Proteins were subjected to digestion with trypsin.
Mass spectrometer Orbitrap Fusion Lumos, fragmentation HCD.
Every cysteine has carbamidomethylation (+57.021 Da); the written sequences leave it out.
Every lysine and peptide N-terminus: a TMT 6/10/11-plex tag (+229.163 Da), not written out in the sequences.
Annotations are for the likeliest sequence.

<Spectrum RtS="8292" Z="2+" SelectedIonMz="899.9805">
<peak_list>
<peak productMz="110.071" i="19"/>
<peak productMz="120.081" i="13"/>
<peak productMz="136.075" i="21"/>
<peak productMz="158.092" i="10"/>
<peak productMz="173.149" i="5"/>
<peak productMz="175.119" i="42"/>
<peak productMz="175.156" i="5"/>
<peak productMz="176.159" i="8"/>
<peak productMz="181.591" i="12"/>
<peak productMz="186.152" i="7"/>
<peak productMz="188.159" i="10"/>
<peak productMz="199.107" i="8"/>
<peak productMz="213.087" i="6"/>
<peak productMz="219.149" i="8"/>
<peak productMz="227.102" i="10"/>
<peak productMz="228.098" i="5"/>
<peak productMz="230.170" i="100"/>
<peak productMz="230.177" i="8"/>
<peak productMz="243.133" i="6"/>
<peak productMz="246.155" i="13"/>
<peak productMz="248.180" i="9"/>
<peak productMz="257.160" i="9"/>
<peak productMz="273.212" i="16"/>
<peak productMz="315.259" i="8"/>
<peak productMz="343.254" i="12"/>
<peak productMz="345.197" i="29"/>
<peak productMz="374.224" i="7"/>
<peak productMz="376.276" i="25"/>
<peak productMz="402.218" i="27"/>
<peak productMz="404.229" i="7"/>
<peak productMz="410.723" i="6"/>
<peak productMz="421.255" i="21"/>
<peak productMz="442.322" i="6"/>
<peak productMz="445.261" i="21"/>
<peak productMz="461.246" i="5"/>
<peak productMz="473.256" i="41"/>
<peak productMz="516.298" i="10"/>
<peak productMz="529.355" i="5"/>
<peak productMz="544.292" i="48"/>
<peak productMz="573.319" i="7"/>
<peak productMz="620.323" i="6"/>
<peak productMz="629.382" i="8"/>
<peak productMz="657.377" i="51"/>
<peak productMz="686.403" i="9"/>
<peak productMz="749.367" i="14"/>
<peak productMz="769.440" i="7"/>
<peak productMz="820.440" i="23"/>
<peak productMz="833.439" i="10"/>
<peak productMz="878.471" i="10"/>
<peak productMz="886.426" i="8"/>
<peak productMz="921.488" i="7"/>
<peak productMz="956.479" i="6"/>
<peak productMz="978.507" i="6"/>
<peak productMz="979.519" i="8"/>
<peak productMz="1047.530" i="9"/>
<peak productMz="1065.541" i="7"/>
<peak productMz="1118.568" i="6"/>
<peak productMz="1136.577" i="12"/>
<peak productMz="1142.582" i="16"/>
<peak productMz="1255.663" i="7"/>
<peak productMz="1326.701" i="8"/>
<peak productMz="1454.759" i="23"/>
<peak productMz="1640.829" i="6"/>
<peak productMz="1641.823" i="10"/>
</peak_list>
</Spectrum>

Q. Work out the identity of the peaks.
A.
y(1)	175.119
y(3)	421.255
y(8)	878.471
y(9)	979.519
y(10)	1142.582
y(11)	1255.663
y(12)	1326.701
y(14)	1454.759
b(1)	345.197
b(2)	402.218
b(3)	473.256
b(4)	544.292
b(5)	657.377
b(6)	820.440
b(7)	921.488
b(8)	978.507
b(9)	1065.541
b(10)	1136.577
y(1)-NH3	158.092
y(2)-NH3	257.160
y(3)-NH3	404.229
b(9)-H2O	1047.530
b(10)-H2O	1118.568
a(2)	374.224
a(3)	445.261
a(4)	516.298
a(5)	629.382
int LE	243.133
immonium F	120.081
immonium Y	136.075
cleaved tag	230.170

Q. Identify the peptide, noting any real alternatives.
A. DGAALYTGSALEFVR (confidence 0.99)

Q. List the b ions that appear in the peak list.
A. b1, b2, b3, b4, b5, b6, b7, b8, b9 and b10.